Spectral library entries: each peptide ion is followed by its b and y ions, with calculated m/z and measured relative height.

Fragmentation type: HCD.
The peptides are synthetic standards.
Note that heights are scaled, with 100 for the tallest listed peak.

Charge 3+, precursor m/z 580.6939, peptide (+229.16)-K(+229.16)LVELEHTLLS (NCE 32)
    585.88=100 [b6^2]
    654.41=31 [b7^2]
    110.07=23 [immonium H]
    704.93=15 [b8^2]
    464.82=10 [b4^2]
    219.13=8 [y2]
    521.36=8 [b5^2]
    1170.75=6 [b6]
    350.76=4 [b2^2]
    400.29=4 [b3^2]
    761.47=2 [b9^2]

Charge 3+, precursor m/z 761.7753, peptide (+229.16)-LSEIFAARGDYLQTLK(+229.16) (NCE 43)
    376.28=100 [y1]
    559.33=78 [b3]
    672.41=54 [b4]
    343.25=50 [b1]
    645.36=45 [b10^2]
    590.41=40 [y3]
    489.36=37 [y2]
    819.48=32 [b5]
    430.29=24 [b2]
    718.47=22 [y4]
    890.52=21 [b6]
    961.56=12 [b7]
    994.61=10 [y6]
    831.55=9 [y5]
    847.46=8 [b13^2]
    971.04=7 [y15^2]
    1166.66=6 [y8]
    726.89=5 [b11^2]
    783.43=5 [b12^2]
    897.98=5 [b14^2]
    806.46=3 [y12^2]
    863.00=3 [y13^2]
    1289.71=3 [b10]
    587.84=2 [b9^2]
    697.40=2 [y10^2]
    927.52=2 [y14^2]
    954.53=2 [b15^2]
    1109.64=2 [y7]
    1565.85=1 [b12]

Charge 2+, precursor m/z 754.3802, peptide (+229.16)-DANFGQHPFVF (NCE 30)
    622.31=100 [b9^2]
    500.25=92 [b7^2]
    671.84=87 [b10^2]
    862.43=85 [b6]
    999.48=67 [b7]
    509.28=43 [y4]
    548.77=26 [b8^2]
    345.20=18 [b1]
    265.15=14 [y2]
    734.37=14 [b5]
    677.35=10 [b4]
    530.28=9 [b3]
    646.33=6 [y5]
    412.22=3 [y3]
    416.23=3 [b2]
    166.09=2 [y1]
    831.41=2 [y7]

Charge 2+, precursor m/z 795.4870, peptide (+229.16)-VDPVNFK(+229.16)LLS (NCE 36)
    444.27=100 [b2]
    1146.71=38 [y8]
    629.88=30 [b7^2]
    686.42=28 [b8^2]
    329.24=22 [b1]
    742.97=21 [b9^2]
    950.59=8 [y6]
    1261.74=8 [y9]
    754.43=7 [b5]
    640.39=6 [b4]
    689.48=6 [y4]
    836.54=5 [y5]
    901.50=4 [b6]
    541.32=2 [b3]
    1049.66=2 [y7]

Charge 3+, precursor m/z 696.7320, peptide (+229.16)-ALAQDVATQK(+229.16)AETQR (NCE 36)
    728.41=100 [b5]
    680.89=91 [y10^2]
    301.21=42 [b1]
    175.12=40 [y1]
    414.29=33 [b2]
    404.23=31 [y3]
    957.54=30 [b14^2]
    842.99=28 [b12^2]
    485.33=27 [b3]
    894.49=26 [y14^2]
    837.95=25 [y13^2]
    742.95=19 [b10^2]
    827.48=17 [b6]
    595.84=15 [y8^2]
    613.39=15 [b4]
    898.52=14 [b7]
    604.30=13 [y5]
    631.36=12 [y9^2]
    778.46=12 [b11^2]
    802.43=11 [y12^2]
    1261.71=11 [y9]
    1190.67=10 [y8]
    738.40=8 [y11^2]
    893.51=8 [b13^2]
    533.27=7 [y4]
    961.56=7 [y6]
    1089.62=7 [y7]
    303.18=6 [y2]
    545.31=6 [y7^2]
    481.29=5 [y6^2]
    999.57=4 [b8]
    1360.77=3 [y10]
    1475.80=3 [y11]
    1127.63=2 [b9]
    1603.86=2 [y12]
    1674.90=1 [y13]

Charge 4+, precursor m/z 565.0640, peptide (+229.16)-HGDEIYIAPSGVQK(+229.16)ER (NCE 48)
    539.28=100 [b3]
    668.32=97 [b4]
    270.14=90 [b3^2]
    334.66=61 [b4^2]
    565.33=58 [y8^2]
    175.12=40 [y1]
    367.23=33 [b1]
    781.40=30 [b5]
    184.12=28 [b1^2]
    600.85=26 [y9^2]
    516.80=24 [y7^2]
    424.25=10 [b2]
    212.63=9 [b2^2]
    391.21=9 [b5^2]
    473.29=9 [y6^2]
    944.47=7 [b6]
    1032.60=7 [y7]
    1129.65=6 [y8]
    304.16=5 [y2]
    657.39=4 [y10^2]
    789.48=4 [y4]
    395.24=3 [y4^2]
    945.57=3 [y6]
    331.21=2 [y3^2]
    444.78=2 [y5^2]
    661.42=2 [y3]
    917.50=2 [y14^2]
    1200.69=2 [y9]
    738.92=1 [y11^2]

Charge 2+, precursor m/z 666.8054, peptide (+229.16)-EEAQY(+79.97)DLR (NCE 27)
    288.20=100 [y2]
    1045.41=65 [b6]
    175.12=43 [y1]
    488.26=23 [b2]
    1158.49=20 [b7]
    359.21=19 [b1]
    845.36=13 [y6]
    974.40=10 [y7]
    687.35=9 [b4]
    559.29=7 [b3]
    646.26=5 [y4]
    930.38=5 [b5]
    403.23=3 [y3]

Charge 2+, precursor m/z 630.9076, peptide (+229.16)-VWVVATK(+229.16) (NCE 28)
    329.24=100 [b1]
    647.43=64 [y4]
    932.58=64 [y6]
    614.39=48 [b3]
    548.36=46 [y3]
    515.32=38 [b2]
    713.45=30 [b4]
    746.50=29 [y5]
    477.32=21 [y2]
    376.28=18 [y1]
    784.49=14 [b5]
    885.54=6 [b6]

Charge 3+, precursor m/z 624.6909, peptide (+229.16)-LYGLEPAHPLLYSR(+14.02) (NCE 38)
    762.45=100 [y6]
    805.47=55 [b5]
    973.56=32 [b7]
    676.42=26 [b4]
    563.34=19 [b3]
    552.31=17 [y4]
    665.40=14 [y5]
    902.52=11 [b6]
    343.25=10 [b1]
    189.13=8 [y1]
    381.73=7 [y6^2]
    439.23=7 [y3]
    506.32=7 [b2]
    450.26=6 [y7^2]
    1067.60=6 [y9]
    899.51=5 [y7]
    534.30=4 [y9^2]
    555.81=4 [b8^2]
    970.55=3 [y8]
    276.17=2 [y2]
    1110.61=2 [b8]
    604.34=1 [b9^2]
    660.88=1 [b10^2]

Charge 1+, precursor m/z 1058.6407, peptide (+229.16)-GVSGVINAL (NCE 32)
    629.38=100 [b5]
    742.47=54 [b6]
    856.51=50 [b7]
    530.31=46 [b4]
    927.55=28 [b8]
    386.26=26 [b2]
    473.29=20 [b3]
    287.19=11 [b1]

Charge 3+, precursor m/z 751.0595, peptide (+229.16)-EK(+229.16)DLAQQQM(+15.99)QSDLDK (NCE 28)
    416.25=100 [b3^2]
    147.11=67 [y1]
    572.34=67 [b6^2]
    636.37=67 [b7^2]
    700.40=67 [b8^2]
    938.98=67 [b12^2]
    262.14=33 [y2]
    375.22=33 [y3]
    508.31=33 [b5^2]
    773.92=33 [b9^2]
    1053.03=33 [b14^2]